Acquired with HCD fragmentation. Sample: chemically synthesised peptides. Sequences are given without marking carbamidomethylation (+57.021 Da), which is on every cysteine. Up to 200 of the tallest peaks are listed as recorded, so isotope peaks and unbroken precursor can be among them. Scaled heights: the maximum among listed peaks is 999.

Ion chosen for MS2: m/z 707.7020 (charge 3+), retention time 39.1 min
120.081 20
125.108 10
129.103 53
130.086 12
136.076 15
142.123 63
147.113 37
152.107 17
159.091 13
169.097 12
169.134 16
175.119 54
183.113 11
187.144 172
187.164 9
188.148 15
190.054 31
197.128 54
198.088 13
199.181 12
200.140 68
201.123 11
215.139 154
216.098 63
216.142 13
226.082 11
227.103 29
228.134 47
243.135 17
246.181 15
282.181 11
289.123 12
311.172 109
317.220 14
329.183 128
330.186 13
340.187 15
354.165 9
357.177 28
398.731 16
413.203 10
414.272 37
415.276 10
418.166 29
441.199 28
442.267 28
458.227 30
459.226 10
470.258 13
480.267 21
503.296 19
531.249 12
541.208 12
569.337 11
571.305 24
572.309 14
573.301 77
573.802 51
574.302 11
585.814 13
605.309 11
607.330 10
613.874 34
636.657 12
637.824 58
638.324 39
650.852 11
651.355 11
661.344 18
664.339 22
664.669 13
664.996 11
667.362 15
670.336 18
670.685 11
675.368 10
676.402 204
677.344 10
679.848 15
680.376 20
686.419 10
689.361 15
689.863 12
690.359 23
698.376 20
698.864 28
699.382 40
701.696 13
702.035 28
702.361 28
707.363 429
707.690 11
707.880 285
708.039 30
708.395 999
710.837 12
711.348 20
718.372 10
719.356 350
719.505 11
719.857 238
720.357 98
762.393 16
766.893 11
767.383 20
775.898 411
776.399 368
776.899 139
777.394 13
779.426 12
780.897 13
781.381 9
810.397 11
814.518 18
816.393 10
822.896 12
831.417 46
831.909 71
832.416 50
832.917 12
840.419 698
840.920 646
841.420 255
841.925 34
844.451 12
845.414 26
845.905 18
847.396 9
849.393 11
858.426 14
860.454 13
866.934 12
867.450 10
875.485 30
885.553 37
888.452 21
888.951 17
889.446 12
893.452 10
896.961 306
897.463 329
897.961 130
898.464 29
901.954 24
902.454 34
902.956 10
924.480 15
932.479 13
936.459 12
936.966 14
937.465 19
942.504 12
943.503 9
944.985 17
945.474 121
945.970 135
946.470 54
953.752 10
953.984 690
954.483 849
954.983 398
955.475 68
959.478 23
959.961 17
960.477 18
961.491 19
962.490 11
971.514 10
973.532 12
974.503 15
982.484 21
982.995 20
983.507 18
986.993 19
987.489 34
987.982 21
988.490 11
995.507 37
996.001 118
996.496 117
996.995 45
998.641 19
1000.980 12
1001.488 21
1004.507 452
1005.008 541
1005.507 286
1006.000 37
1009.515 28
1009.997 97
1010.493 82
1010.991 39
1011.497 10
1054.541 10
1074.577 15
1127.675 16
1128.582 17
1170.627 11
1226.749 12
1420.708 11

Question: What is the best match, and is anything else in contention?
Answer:
1. ITNLEIYEWYHRNITR: almost certain

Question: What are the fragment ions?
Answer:
175.12  y1
503.30  y4
398.73  y6^2
480.27  y7^2
573.30  y8^2
637.82  y9^2
719.36  y10^2
775.90  y11^2
840.42  y12^2
896.96  y13^2
953.98  y14^2
1004.51  y15^2
215.14  b2
329.18  b3
442.27  b4
571.31  b5
866.93  b13^2
779.43  y6-NH3
710.84  y10-NH3^2
766.89  y11-H2O^2
767.38  y11-NH3^2
831.42  y12-H2O^2
831.91  y12-NH3^2
888.45  y13-NH3^2
944.99  y14-H2O^2
945.47  y14-NH3^2
995.51  y15-H2O^2
996.00  y15-NH3^2
197.13  b2-H2O
311.17  b3-H2O
667.36  b6-NH3
959.48  b8-NH3
187.14  a2
414.27  a4
701.70  prec-H2O^3
198.09  int. TN-H2O
200.14  int. NL-CO
216.10  int. TN
228.13  int. NL
243.14  int. LE
357.18  int. NLE
458.23  int. TNLE
470.26  int. NLEI
136.08  Y immonium
159.09  W immonium
188.15  a2 13C
216.14  b2 13C
330.19  b3 13C
415.28  a4 13C
459.23  int. TNLE 13C
572.31  b5 13C
573.80  y8^2 13C
574.30  y8^2 13C2
638.32  y9^2 13C
702.04  prec-H2O^3 13C
719.86  y10^2 13C
720.36  y10^2 13C2
776.40  y11^2 13C
776.90  y11^2 13C2
777.39  y11^2 13C3
832.42  y12-NH3^2 13C
832.92  y12-NH3^2 13C2
840.92  y12^2 13C
841.42  y12^2 13C2
841.93  y12^2 13C3
888.95  y13-NH3^2 13C
889.45  y13-NH3^2 13C2
897.46  y13^2 13C
897.96  y13^2 13C2
898.46  y13^2 13C3
945.97  y14-NH3^2 13C
946.47  y14-NH3^2 13C2
954.48  y14^2 13C
954.98  y14^2 13C2
960.48  b8-NH3 13C
996.50  y15-NH3^2 13C
997.00  y15-NH3^2 13C2
1005.01  y15^2 13C
1005.51  y15^2 13C2
1006.00  y15^2 13C3